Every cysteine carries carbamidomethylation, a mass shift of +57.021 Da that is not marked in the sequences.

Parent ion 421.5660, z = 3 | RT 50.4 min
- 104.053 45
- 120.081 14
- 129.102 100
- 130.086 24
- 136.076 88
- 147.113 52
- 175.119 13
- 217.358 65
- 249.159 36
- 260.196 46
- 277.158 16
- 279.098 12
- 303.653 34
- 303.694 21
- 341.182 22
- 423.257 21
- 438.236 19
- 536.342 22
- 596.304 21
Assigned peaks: [(147.113, "y1 +K"), (260.196, "y2 +L"), (423.257, "y3 +Y"), (536.342, "y4 +L"), (341.182, "b3 +KPD"), (438.236, "b4 +P"), (596.304, "b6 +AS"), (129.102, "y1-H2O"), (130.086, "y1-NH3"), (104.053, "imm. M"), (136.076, "imm. Y")]
Candidate: KPDPASMLYLK
Confidence: 0.99
Modifications: none
Molecular formula: C58H95N13O16S
Calculated monoisotopic mass: 1261.6740 Da
Error: +1.7 ppm
Share of listed intensity explained: 68%
Bond coverage: 7 of 10
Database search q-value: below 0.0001
Residues whose order the peaks leave open: K1-D3, A5-S6

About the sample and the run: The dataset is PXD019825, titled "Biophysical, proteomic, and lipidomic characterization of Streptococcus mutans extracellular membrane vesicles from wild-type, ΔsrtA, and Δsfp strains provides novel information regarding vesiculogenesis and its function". Taxon: Streptococcus mutans serotype C. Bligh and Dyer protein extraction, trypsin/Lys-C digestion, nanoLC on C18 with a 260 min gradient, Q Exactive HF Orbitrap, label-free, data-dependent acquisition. The sample: material: cytoplasmic membrane; medium: Terleckyj defined medium; genotype: wild type. Digestion: trypsin. MS/MS acquired on Q Exactive HF.